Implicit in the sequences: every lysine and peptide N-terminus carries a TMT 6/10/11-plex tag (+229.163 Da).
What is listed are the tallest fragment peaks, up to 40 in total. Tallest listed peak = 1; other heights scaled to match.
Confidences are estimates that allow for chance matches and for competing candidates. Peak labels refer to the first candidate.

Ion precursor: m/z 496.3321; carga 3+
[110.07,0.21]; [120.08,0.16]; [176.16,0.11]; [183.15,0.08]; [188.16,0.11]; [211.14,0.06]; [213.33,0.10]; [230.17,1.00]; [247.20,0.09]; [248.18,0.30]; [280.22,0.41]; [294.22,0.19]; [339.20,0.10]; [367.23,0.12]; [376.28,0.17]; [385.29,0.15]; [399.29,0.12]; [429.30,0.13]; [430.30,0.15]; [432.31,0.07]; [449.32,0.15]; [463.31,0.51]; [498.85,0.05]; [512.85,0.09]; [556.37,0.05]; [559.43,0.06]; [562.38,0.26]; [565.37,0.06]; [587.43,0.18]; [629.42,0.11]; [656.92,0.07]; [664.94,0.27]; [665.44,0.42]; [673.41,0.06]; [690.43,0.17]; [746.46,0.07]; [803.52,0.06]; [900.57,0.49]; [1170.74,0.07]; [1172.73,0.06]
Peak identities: tag ion 230.17, y2 463.31, y6 900.57, y3 562.38, b1 2+ 294.22, b1 587.43, y1 376.28, y4 690.43, b3 2+ 399.29, internal PLQ 339.20, b5 2+ 512.85, a1 559.43, y5 803.52, y4-NH3 673.41, b6 2+ 556.37
What it could be:
#1 KPLQVSK (confidence 99%)
Modified residues: only the fixed ones
Monoisotopic mass: 1485.9851 Da
Precursor error: -7.2 ppm
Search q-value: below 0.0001
Protein match: Synaptopodin 2-like protein (SYNPO2L, F7DZH1)

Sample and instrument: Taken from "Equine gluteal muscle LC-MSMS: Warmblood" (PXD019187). Organism(s): Equus caballus. The sample: strain: Warmblood; material: gluteus medius muscle; mixed groups: myofibrillar myopathy and control horses in one TMT10 set; extract: RIPA buffer protein extract, tryptic peptides. The proteins were cleaved with trypsin. Mass spectrometer: Q Exactive HF.